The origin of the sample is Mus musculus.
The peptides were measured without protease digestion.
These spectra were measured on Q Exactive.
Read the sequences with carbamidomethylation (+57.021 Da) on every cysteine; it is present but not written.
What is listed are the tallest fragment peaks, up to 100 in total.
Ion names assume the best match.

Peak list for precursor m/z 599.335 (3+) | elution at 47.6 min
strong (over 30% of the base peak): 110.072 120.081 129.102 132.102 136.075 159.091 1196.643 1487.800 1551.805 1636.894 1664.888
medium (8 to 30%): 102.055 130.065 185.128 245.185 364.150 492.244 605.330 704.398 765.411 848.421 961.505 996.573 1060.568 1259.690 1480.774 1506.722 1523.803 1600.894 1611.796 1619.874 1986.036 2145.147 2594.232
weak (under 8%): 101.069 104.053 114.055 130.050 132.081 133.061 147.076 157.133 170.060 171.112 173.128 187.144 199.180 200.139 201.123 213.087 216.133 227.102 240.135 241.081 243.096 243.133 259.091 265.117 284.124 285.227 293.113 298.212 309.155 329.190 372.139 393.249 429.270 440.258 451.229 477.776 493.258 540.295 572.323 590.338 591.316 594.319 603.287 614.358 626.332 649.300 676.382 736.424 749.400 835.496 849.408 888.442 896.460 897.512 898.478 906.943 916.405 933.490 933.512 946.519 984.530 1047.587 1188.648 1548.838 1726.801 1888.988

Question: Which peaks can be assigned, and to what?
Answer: E immonium 102.055; M immonium 104.053; y1 132.102; Y immonium 136.075; b2 216.133; y2 245.185; y3-18 298.212; YEA internal 364.150; KYEA internal 492.244; b5-18 572.323; b5 590.338; y6 736.424; y7 835.496; b7 848.421; b8 961.505; b9-64 996.573; b9 1060.568; b10 1188.648; b12 1480.774; b13-64 1487.800; a13 1523.803; b13 1551.805; b14-64 1600.894; a14 1636.894; b14 1664.888

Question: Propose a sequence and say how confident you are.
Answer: SKKM(+15.99)VEEIVKYEALL [98%]